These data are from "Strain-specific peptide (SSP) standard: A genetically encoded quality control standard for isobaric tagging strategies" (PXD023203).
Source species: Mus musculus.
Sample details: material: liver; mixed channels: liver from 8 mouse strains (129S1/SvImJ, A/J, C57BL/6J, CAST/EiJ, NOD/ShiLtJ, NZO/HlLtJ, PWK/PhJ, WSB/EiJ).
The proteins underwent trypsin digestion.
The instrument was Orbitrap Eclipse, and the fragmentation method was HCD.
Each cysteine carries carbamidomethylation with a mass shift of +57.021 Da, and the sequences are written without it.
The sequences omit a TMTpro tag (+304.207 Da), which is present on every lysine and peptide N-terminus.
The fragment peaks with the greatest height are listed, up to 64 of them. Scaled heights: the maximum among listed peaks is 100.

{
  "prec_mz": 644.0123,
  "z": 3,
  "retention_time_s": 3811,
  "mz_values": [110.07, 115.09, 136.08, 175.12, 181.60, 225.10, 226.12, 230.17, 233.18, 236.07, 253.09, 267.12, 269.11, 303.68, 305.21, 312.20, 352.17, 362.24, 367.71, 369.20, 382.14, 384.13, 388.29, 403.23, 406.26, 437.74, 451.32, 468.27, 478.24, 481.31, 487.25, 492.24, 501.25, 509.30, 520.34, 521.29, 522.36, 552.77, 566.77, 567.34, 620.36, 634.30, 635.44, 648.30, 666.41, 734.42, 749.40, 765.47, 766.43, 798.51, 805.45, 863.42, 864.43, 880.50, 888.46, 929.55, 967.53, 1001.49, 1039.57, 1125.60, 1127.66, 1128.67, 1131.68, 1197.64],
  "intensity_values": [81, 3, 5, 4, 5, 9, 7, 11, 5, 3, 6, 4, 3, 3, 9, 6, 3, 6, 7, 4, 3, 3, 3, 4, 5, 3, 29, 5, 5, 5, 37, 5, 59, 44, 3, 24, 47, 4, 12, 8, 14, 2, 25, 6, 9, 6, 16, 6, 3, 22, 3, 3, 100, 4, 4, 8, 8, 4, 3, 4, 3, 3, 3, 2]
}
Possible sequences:
* TDVEDHMYIAK: almost certain
Formula: C73[13C]14H138N16[15N]4O26S; Monoisotopic mass: 1929.0163 Da; Share of listed intensity explained: 66%; Backbone bonds with an ion: 10 of 10; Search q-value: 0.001; From protein: Cytosolic 10-formyltetrahydrofolate dehydrogenase (Aldh1l1, Q8R0Y6); Location: 792-802; Observed mass: 1929.015 Da; Specificity: one end was not made by the enzyme
Peak assignments: 864.43 b5; 110.07 immonium H; 501.25 b6^2; 522.36 y2; 451.32 y1; 635.44 y3; 521.29 b2; 798.51 y4; 749.40 b4; 620.36 b3; 566.77 b7^2; 225.10 internal-DH-CO; 305.21 whole tag; 929.55 y5; 253.09 internal-DH; 648.30 b8^2; 136.08 immonium Y; 492.24 b6-H2O^2; 406.26 b1; 1001.49 b6; 269.11 internal-HM; 384.13 internal-DHM; 382.14 internal-EDH